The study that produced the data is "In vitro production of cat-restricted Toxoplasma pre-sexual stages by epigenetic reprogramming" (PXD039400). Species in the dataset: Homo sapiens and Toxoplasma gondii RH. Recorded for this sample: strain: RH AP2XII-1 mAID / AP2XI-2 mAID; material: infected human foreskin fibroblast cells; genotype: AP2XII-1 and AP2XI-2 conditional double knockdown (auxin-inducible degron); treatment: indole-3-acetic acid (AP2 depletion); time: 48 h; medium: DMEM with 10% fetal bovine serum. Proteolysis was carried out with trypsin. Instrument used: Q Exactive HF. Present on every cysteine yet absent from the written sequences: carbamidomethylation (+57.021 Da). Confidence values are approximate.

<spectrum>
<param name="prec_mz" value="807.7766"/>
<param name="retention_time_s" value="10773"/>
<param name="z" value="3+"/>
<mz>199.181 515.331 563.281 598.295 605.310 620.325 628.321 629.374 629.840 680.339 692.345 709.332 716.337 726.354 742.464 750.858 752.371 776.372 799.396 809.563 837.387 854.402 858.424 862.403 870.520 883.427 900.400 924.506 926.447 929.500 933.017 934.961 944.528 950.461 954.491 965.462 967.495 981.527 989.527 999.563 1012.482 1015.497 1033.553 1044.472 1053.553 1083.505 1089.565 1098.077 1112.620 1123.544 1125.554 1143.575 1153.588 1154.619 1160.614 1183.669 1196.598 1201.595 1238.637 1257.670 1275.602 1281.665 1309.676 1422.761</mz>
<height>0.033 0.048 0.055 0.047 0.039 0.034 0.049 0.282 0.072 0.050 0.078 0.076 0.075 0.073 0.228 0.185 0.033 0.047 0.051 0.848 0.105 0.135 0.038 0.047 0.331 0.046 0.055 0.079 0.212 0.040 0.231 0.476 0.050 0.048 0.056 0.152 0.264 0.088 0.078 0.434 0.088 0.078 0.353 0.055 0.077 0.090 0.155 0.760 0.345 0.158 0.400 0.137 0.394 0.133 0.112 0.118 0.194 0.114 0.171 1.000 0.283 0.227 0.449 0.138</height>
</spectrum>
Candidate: ILESNPARDELALEQLNAVAVR
Confidence: 99%
Mods: none
Formula: C104H177N31O35
Precursor error: +2.3 ppm
Intensity explained: 38%
Source protein: TPR domain-containing protein (BN1205_083045, V4Z0B6)
Position in protein: 773-794
Taxon: Toxoplasma gondii
Neutral mass: 2420.308 Da
Peak assignments:
- y5, 515.331
- y6, 629.374
- y7, 742.464
- y8, 870.520
- y9, 999.563
- y17++, 933.017
- y19++, 1033.553
- y20++, 1098.077
- y21++, 1154.619
- b10, 1125.554
- b10++, 563.281
- b11, 1238.637
- b12, 1309.676
- b13, 1422.761
- y17-NH3++, 924.506
- y18-NH3++, 981.527
- y20-NH3++, 1089.565
- a2, 199.181